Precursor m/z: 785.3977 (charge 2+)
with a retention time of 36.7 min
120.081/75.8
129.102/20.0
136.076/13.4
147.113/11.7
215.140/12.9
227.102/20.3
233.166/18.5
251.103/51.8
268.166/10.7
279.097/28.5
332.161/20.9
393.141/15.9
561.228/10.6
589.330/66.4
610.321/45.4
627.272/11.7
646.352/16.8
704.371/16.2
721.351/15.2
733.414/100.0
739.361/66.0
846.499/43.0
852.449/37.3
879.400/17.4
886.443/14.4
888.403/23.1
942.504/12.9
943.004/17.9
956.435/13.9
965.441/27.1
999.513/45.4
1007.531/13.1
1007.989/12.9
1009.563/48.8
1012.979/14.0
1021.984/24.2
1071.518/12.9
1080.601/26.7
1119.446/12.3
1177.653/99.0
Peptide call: DYNPAYLPFKWR (confidence 99%)
Modifications: none
Error: +2.1 ppm
Share of listed intensity explained: 53%
Species: Cellulophaga lytica
Order not shown by the fragments: D1-Y2, P8-R12
What each peak is: y5+ 733.414, y9+ 1177.653, Imm-F 120.081, y9++ 589.330, a2+ 251.103, y7+ 1009.563, y6+ 846.499, b2+ 279.097, y8+ 1080.601, int PAY 332.161, y10++ 646.352, b3+ 393.141, Imm-Y 136.076, b5+ 561.228
Probably mixed in: EGGFQHNSDFKEQVTAPGLVFIEGGTFTK/4 at m/z 785.89, with y1+ 147.113, y6+ 610.321, y7+ 739.361, y8+ 852.449, y9+ 999.513, b10+ 1119.446

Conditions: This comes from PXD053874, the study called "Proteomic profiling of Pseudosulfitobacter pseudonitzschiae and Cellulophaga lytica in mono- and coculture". The study's record names Cellulophaga lytica and Pseudosulfitobacter pseudonitzschiae. The sample: material: cells from agar colonies; medium: RMAR agar (1.2% agar). enzyme=trypsin. Spectra were acquired by HCD fragmentation; the instrument was Orbitrap Exploris 480.